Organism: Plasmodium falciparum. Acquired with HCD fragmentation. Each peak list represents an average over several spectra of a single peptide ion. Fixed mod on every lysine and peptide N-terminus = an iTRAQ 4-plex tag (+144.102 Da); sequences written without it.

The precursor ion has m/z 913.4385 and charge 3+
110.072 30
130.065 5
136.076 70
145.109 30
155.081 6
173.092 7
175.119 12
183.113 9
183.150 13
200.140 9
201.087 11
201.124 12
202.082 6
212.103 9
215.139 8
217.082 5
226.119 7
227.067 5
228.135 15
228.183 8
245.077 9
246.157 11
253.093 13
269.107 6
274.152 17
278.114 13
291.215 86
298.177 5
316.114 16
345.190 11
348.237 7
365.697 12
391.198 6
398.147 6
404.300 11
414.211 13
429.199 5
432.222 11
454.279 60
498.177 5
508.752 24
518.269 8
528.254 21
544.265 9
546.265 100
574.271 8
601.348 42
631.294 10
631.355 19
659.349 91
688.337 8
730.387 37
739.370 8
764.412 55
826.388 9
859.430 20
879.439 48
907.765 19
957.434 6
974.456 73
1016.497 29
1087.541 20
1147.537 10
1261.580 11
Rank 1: EASNIAEDIYNLNMHDYFYK
Confidence: 99%
Formula: C118[13C]6H180N28[15N]2O38S
Calculated monoisotopic mass: 2737.2938 Da
Matched intensity: 88%
Fragment ions: 291.215 = y1, 454.279 = y2, 601.348 = y3, 764.412 = y4, 879.439 = y5, 1016.497 = y6, 508.752 = y6++, 1147.537 = y7, 574.271 = y7++, 1261.580 = y8, 631.294 = y8++, 826.388 = y11++, 274.152 = b1, 345.190 = b2, 432.222 = b3, 546.265 = b4, 659.349 = b5, 730.387 = b6, 859.430 = b7, 974.456 = b8, 1087.541 = b9, 414.211 = b3-H2O, 528.254 = b4-H2O, 957.434 = b8-NH3, 246.157 = a1, 518.269 = a4, 631.355 = a5, 907.765 = prec-NH3+++, 173.092 = int(AE-CO), 200.140 = int(NI-CO), 201.087 = int(AE), 202.082 = int(SN), 217.082 = int(ED-CO), 227.067 = int(ED-H2O), 228.135 = int(NI), 245.077 = int(ED), 253.093 = int(HD), 269.107 = int(MH), 278.114 = int(YN), 316.114 = int(AED), 391.198 = int(IYN), 429.199 = int(IAED), 498.177 = int(NMHD), 110.072 = Imm-H, 136.076 = Imm-Y, 145.109 = intact tag